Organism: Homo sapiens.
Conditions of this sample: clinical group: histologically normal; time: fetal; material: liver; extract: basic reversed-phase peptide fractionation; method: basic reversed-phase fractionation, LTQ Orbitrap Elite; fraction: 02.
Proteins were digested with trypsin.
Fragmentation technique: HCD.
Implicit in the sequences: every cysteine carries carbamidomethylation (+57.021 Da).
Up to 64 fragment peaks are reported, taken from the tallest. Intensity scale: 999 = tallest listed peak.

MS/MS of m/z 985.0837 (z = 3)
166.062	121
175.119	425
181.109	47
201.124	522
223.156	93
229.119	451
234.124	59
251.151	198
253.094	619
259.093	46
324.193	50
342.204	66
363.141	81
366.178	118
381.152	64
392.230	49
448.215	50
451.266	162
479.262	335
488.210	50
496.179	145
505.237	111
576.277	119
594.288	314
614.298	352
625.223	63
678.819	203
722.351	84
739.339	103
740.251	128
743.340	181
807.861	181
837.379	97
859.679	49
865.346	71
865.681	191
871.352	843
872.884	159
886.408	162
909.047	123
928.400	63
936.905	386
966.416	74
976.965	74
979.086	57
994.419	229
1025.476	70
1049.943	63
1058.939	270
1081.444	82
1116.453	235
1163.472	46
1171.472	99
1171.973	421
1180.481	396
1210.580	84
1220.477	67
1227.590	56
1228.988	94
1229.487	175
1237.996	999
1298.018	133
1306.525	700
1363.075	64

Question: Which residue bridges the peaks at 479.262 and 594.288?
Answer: The two peaks differ by 115.026; this matches aspartate (D), residue mass 115.027.

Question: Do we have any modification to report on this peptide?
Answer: Modifications to report: none.

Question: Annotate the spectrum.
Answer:
- y21^2, 1237.996
- y22^3, 871.352
- y22^2, 1306.525
- internal HD, 253.094
- a2, 201.124
- b2, 229.119
- y1, 175.119
- y20-NH3^2, 1171.973
- y20^2, 1180.481
- y16^2, 936.905
- y11^2, 614.298
- b4, 479.262
- b5, 594.288
- y18^2, 1058.939
- y19^2, 1116.453
- y17^2, 994.419
- y12^2, 678.819
- internal IH, 251.151
- y13^2, 743.340
- y14^2, 807.861
- y21-NH3^2, 1229.487
- y8, 886.408
- a4, 451.266
- internal HDQD, 496.179
- y22-NH3^2, 1298.018
- y23^3, 909.047
- y6, 576.277
- internal IHD, 366.178
- y5, 505.237
- y7, 739.339
- y20-H2O^2, 1171.472
- b7, 837.379
- y21-H2O^2, 1228.988
- internal IH-CO, 223.156
- b6, 722.351
- b9, 1081.444
- b8, 966.416
- y9-NH3, 1025.476
- b3, 342.204
- internal HDQ, 381.152
- y23^2, 1363.075
- y18-H2O^2, 1049.943
- precursor-H2O^3, 979.086
- y11, 1227.590
- b3-H2O, 324.193
- y5-NH3, 488.210
- y4, 448.215
- internal EE, 259.093

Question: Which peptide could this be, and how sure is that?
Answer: DLIHDQDEDEEEEEGQRFYAGGSER
Certainty: firm
Not ruled out: none found